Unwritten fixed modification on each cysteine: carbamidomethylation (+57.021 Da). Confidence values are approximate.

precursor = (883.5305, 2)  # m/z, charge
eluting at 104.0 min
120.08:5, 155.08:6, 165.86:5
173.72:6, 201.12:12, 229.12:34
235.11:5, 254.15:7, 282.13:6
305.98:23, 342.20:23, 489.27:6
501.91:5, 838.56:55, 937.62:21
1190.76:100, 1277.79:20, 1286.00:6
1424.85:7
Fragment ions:
y12	1190.76
y8	838.56
b2	229.12
b3	342.20
y9	937.62
y13	1277.79
a2	201.12
int. PGV	254.15
y14	1424.85
int. PG	155.08
b4	489.27
int. FS	235.11
imm(F)	120.08
Candidate peptides:
- DIIFSPGVVPAVAILVR - 0.90
Formula: C84H140N20O21 | Calculated mass: 1765.0502 Da | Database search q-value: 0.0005 | Protein's organism: Clostridioides difficile | Observed mass: 1765.046 Da

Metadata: Sample origin: Clostridioides difficile 630. Protease for the digest: trypsin. Spectra were acquired by HCD fragmentation; the instrument was Q Exactive HF.